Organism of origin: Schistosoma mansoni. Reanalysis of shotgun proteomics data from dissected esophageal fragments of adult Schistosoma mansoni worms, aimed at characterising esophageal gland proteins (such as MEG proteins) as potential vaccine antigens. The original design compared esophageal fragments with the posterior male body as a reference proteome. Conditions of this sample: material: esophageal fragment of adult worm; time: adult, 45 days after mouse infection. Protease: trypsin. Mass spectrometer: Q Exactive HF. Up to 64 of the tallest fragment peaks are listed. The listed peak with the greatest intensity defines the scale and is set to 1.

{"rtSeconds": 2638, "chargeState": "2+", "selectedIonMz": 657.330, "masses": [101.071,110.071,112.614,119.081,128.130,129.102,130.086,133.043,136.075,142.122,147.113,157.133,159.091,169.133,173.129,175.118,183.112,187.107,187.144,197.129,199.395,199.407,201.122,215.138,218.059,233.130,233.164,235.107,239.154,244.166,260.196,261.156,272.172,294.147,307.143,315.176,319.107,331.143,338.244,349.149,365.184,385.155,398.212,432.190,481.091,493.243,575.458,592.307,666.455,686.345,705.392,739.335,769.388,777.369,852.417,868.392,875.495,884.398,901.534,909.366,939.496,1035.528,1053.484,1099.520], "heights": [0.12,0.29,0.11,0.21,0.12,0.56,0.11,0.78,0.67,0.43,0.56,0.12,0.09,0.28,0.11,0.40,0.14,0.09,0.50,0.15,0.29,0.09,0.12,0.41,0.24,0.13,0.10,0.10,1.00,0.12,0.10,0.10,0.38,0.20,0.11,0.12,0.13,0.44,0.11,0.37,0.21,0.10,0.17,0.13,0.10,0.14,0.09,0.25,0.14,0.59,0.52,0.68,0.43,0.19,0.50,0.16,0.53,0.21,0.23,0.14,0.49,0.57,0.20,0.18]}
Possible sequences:
1) ITC(cam)GLLYQAM(ox)K [99%]
Mods: carbamidomethylation on C3 and oxidation on M10
Chemical formula: C57H96N14O17S2
Bond coverage: 8 of 10
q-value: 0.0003
Order taken from the database: I1-T2, L6-Y7
Annotated peaks: y1 (147.113) | y2 (294.147) | y3 (365.184) | y4 (493.243) | y6 (769.388) | y8 (939.496) | y9 (1099.520) | b2 (215.138) | b4 (432.190) | y1-H2O (129.102) | y1-NH3 (130.086) | y5-CH4SO (592.307) | y6-CH4SO (705.392) | y8-CH4SO (875.495) | y9-CH4SO (1035.528) | b2-H2O (197.129) | a2 (187.144) | internal-TC(cam)G (319.107) | internal-C(cam)GL (331.143) | imm(Q) (101.071) | imm(C(cam)) (133.043) | imm(Y) (136.075)